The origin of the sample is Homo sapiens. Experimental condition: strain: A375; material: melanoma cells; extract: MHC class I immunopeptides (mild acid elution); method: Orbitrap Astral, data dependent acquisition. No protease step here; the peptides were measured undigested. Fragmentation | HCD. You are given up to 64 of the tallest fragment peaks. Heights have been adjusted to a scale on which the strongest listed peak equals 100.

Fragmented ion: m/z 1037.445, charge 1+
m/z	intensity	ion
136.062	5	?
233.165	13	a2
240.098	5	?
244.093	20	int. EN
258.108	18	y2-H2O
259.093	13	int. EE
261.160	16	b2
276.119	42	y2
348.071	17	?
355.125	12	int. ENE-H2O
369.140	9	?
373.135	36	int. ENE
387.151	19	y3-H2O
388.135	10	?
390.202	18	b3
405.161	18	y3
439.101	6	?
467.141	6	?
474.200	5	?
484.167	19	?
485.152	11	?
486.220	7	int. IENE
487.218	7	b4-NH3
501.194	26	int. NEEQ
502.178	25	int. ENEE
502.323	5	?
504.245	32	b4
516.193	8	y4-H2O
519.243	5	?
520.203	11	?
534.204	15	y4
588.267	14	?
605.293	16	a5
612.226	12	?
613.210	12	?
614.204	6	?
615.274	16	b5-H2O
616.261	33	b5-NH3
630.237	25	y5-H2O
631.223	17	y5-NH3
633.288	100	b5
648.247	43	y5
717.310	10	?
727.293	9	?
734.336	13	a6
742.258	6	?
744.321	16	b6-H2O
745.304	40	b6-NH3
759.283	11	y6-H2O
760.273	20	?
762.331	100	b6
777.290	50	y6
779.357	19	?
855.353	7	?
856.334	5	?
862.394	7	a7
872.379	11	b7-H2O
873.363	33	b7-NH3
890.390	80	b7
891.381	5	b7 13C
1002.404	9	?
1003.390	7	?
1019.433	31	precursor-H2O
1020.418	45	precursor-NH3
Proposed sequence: FIENEEQE (prob. 99%)
Molecular formula: C44H64N10O19
Matched intensity: 80%
Protein: Annexin A1 (ANXA1, P04083)
Protein's organism: Homo sapiens
Neutral mass: 1036.438 Da